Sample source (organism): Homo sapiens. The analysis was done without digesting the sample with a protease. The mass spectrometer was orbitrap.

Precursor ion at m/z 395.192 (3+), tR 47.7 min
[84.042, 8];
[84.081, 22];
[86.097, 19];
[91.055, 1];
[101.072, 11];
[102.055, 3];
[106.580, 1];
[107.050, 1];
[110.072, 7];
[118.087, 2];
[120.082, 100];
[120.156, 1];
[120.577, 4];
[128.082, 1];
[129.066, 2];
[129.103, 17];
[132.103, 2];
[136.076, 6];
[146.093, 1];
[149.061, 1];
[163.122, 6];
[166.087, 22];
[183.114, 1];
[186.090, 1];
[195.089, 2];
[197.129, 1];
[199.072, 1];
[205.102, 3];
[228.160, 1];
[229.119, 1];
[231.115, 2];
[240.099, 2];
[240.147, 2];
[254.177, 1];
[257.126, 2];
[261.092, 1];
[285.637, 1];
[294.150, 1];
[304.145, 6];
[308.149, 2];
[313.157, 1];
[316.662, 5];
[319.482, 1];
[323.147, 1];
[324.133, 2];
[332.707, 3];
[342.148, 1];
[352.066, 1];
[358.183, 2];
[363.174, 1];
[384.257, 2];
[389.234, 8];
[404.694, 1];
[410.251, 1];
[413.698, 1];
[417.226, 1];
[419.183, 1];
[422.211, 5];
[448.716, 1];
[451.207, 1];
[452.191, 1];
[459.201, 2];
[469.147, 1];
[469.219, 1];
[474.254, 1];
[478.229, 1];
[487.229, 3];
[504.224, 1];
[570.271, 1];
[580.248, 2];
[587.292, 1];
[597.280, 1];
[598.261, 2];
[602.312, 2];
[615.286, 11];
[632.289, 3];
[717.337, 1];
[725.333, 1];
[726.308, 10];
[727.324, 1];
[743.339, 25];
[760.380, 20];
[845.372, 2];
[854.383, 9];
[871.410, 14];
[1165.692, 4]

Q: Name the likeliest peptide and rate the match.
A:
* KYEGHQQFF, probability 98%

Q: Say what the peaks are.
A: [(166.087, "y1+"), (313.157, "y2+"), (478.229, "b4+"), (615.286, "b5+"), (308.149, "b5++"), (743.339, "b6+"), (871.410, "b7+"), (597.280, "b5-H2O+"), (598.261, "b5-NH3+"), (725.333, "b6-H2O+"), (363.174, "b6-H2O++"), (854.383, "b7-NH3+"), (587.292, "a5+"), (195.089, "GH internal"), (257.126, "QQ internal"), (323.147, "GHQ internal"), (324.133, "EGH internal"), (451.207, "GHQQ internal"), (452.191, "EGHQ internal"), (84.081, "K-NH3 immonium"), (101.072, "Q immonium"), (102.055, "E immonium"), (110.072, "H immonium"), (120.082, "F immonium"), (136.076, "Y immonium")]

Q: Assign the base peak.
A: The peak at m/z 120.082 comes from F immonium, that is, the immonium ion of phenylalanine.